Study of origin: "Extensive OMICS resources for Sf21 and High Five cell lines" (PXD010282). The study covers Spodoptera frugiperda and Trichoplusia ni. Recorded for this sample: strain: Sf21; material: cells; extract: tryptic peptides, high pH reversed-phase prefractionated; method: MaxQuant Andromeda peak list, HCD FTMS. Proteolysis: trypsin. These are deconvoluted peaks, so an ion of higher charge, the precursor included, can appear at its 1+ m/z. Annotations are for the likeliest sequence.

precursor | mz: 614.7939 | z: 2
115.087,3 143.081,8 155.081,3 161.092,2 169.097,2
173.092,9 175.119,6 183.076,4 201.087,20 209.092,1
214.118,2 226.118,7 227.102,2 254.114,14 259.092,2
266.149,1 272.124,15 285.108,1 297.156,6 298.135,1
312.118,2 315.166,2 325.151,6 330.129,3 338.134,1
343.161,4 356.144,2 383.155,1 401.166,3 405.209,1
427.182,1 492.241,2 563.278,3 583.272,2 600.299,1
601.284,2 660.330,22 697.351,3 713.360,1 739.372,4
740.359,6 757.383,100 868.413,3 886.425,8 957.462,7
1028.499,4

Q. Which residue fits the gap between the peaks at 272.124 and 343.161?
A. The peaks are 71.037 apart, matching alanine (A) with residue mass 71.037.

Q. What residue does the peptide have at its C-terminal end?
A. Arginine, i.e. R.

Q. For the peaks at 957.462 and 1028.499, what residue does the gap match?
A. Measured gap 71.037 versus residue mass 71.037: a match to alanine (A).

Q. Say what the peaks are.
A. 115.087 [internal-AA-CO], 143.081 [internal-AA], 169.097 [internal-PA], 173.092 [a(2)], 175.119 [y(1)], 183.076 [b(2)-H2O], 201.087 [b(2)], 209.092 [internal-EP-H2O], 214.118 [internal-AAA], 227.102 [internal-EP], 254.114 [b(3)-H2O], 266.149 [internal-PPA], 272.124 [b(3)], 315.166 [a(4)], 325.151 [b(4)-H2O], 343.161 [b(4)], 405.209 [y(3)], 492.241 [y(4)], 563.278 [y(5)], 583.272 [internal-PPASTE], 660.330 [y(6)], 739.372 [y(7)-H2O], 740.359 [y(7)-NH3], 757.383 [y(7)], 868.413 [y(8)-H2O], 886.425 [y(8)], 957.462 [y(9)], 1028.499 [y(10)]

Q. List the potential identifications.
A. EAAAEPPASTER
P(correct): 99%